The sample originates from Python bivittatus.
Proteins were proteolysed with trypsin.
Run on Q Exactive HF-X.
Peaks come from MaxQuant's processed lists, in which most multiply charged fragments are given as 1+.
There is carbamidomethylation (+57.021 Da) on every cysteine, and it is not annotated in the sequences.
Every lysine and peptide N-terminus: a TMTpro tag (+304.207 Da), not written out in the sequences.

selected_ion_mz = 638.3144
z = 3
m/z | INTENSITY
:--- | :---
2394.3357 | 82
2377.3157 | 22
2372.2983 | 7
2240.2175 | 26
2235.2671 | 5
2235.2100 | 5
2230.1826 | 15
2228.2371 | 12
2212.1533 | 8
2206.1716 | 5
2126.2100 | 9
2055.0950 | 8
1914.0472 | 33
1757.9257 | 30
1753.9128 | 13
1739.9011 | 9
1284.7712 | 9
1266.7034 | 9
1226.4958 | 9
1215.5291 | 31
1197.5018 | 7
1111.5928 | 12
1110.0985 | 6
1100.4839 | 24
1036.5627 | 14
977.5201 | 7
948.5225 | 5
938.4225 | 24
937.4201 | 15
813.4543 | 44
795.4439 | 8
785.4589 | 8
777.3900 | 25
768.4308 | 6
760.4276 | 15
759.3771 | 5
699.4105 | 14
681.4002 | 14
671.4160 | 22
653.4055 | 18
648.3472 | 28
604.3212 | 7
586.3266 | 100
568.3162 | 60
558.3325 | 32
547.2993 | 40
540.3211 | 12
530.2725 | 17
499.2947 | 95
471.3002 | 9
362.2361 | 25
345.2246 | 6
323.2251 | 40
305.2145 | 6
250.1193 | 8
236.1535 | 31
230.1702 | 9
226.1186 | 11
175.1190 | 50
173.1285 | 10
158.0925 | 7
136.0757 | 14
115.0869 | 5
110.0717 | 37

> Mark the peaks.
ion	m/z
y1	175.12
y4	547.30
y5	648.35
y6	777.39
y7	937.42
y8	1100.48
b1	362.24
b2	499.29
b3	586.33
b4	699.41
b5	813.45
y1-17	158.09
y4-17	530.27
y6-18	759.38
y9-17	1197.50
b3-18	568.32
b4-18	681.40
b5-18	795.44
a2	471.30
a3	558.33
a4	671.42
a5	785.46
int PQ	226.12
immonium H	110.07
immonium Y	136.08
tag ion	305.21

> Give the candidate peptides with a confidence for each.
{"GHSINYCETPQFR": "firm, 99%"}

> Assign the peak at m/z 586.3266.
m/z 586.3266 is labelled b3, which refers to the first 3 residues (GHS), charge 1+.

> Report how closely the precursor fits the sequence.
Calculated m/z: 638.3147; error: -0.4 ppm.